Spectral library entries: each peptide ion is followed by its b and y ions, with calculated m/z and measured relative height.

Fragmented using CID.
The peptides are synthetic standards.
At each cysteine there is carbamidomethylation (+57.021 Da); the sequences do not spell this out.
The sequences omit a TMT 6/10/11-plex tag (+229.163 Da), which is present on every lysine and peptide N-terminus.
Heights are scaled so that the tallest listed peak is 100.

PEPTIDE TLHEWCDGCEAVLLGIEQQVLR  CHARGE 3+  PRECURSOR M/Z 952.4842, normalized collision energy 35
BEGIN PEAKS
288.20, 3 = y2+;
387.27, 3 = y3+;
515.33, 8 = y4+;
528.76, 2 = b6++;
581.36, 2 = b3+;
586.27, 6 = b7++;
643.39, 17 = y5+;
710.40, 3 = b4+;
759.32, 18 = b10++;
772.43, 29 = y6+;
794.84, 55 = b11++;
842.96, 2 = y15++;
844.37, 5 = b12++;
885.52, 23 = y7+;
896.48, 3 = b5+;
900.92, 100 = b13++;
942.54, 64 = y8+;
957.46, 8 = b14++;
985.97, 52 = b15++;
1042.51, 11 = b16++;
1055.62, 30 = y9+;
1056.51, 11 = b6+;
1073.52, 2 = y18++;
1107.03, 29 = b17++;
1138.05, 6 = y19++;
1168.70, 24 = y10+;
1171.06, 11 = b18++;
1171.54, 15 = b7+;
1235.09, 18 = b19++;
1267.77, 8 = y11+;
1338.81, 3 = y12+;
1684.91, 2 = y15+;
1687.74, 3 = b12+
END PEAKS

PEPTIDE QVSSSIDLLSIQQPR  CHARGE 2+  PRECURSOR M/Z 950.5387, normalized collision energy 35
BEGIN PEAKS
358.23, 73 = b1+;
457.30, 60 = b2+;
528.29, 20 = y4+;
544.33, 40 = b3+;
631.36, 40 = b4+;
641.37, 27 = y5+;
718.39, 60 = b5+;
722.39, 7 = y13++;
728.40, 93 = y6+;
771.93, 7 = y14++;
831.48, 53 = b6+;
841.49, 53 = y7+;
954.57, 73 = y8+;
1059.59, 67 = b8+;
1069.60, 67 = y9+;
1172.67, 60 = b9+;
1182.68, 33 = y10+;
1259.70, 20 = b10+;
1269.72, 40 = y11+;
1356.75, 40 = y12+;
1372.79, 13 = b11+;
1443.78, 100 = y13+;
1500.85, 20 = b12+;
1542.85, 80 = y14+;
1628.91, 20 = b13+;
1725.96, 7 = b14+
END PEAKS

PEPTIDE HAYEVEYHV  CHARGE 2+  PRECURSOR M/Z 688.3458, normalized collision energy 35
BEGIN PEAKS
255.15, 13 = y2+;
365.69, 3 = b4++;
367.23, 3 = b1+;
415.22, 6 = b5++;
418.21, 14 = y3+;
438.27, 4 = b2+;
479.75, 24 = b6++;
547.25, 7 = y4+;
561.28, 17 = b7++;
601.33, 5 = b3+;
629.81, 100 = b8++;
646.32, 6 = y5+;
730.37, 13 = b4+;
775.36, 1 = y6+;
829.44, 13 = b5+;
938.43, 2 = y7+;
958.48, 49 = b6+;
1009.46, 4 = y8+;
1121.55, 71 = b7+
END PEAKS

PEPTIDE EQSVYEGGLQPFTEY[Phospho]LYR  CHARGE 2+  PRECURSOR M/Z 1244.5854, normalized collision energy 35
BEGIN PEAKS
359.21, 6 = b1+;
451.27, 3 = y3+;
487.27, 7 = b2+;
574.30, 20 = b3+;
648.79, 1 = y9++;
673.37, 21 = b4+;
694.30, 12 = y4+;
705.33, 3 = y10++;
733.84, 2 = y11++;
762.35, 2 = y12++;
823.34, 5 = y5+;
826.87, 5 = y13++;
836.44, 24 = b5+;
908.40, 8 = y14++;
924.39, 23 = y6+;
957.94, 3 = y15++;
965.48, 44 = b6+;
1001.45, 5 = y16++;
1022.50, 17 = b7+;
1065.48, 11 = y17++;
1071.45, 15 = y7+;
1079.52, 37 = b8+;
1168.51, 97 = y8+;
1192.60, 50 = b9+;
1296.57, 11 = y9+;
1320.66, 100 = b10+;
1409.65, 15 = y10+;
1417.72, 5 = b11+;
1466.67, 12 = y11+;
1523.69, 42 = y12+;
1564.78, 13 = b12+;
1652.74, 5 = y13+;
1665.83, 2 = b13+;
1794.87, 5 = b14+;
1815.80, 19 = y14+;
1914.87, 8 = y15+
END PEAKS